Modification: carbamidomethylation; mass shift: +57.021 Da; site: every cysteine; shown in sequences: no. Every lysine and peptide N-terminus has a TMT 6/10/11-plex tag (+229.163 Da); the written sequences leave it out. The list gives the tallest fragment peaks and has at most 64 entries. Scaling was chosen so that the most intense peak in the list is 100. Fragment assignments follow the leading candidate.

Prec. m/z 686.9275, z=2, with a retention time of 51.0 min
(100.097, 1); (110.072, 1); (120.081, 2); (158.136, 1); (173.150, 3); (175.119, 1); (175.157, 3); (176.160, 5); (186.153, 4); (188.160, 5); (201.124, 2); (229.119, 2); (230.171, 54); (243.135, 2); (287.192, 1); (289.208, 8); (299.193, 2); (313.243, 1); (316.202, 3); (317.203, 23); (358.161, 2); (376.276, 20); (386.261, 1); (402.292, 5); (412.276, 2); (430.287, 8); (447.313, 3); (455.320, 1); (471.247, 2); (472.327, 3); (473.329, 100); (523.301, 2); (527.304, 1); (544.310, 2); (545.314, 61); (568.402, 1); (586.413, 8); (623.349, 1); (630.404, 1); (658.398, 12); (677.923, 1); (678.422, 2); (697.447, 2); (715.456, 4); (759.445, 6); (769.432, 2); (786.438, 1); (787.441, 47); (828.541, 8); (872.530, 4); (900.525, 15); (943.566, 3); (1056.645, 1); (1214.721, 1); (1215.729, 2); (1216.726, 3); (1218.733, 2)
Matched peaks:
mz,ion
376.276,y1
473.329,y2
586.413,y3
715.456,y4
828.541,y5
943.566,y6
1056.645,y7
317.203,b1
430.287,b2
545.314,b3
658.398,b4
787.441,b5
900.525,b6
455.320,y2-18
568.402,y3-18
697.447,y4-18
412.276,b2-18
527.304,b3-18
769.432,b5-18
289.208,a1
402.292,a2
630.404,a4
759.445,a5
872.530,a6
677.923,parent-18^2
201.124,internal LD-28
229.119,internal LD
243.135,internal IE
358.161,internal DIE
471.247,internal LDIE
230.171,intact tag
678.422,parent-18^2 13C
Peptide matches: {"SLDIEIPK": "very high"}
Formula: C57[13C]8H111N11[15N]2O18 | Calculated mass: 1371.8379 Da | Intensity explained: 88% | Bond coverage: 7 of 7 | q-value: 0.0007 | From protein: Protein arginine N-methyltransferase 9 (Prmt9, Q3U3W5) | Protein positions: 236-243 | Taxon: Mus musculus | Observed mass: 1371.840 Da | Order not shown by the fragments: none

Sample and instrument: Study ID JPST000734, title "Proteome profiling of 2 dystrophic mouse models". This sample is of Mus musculus origin. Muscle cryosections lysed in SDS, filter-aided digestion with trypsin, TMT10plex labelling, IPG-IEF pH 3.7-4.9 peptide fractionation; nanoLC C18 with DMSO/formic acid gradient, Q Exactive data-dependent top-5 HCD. Proteins were subjected to digestion with trypsin. Instrument: Q Exactive; fragmentation: HCD.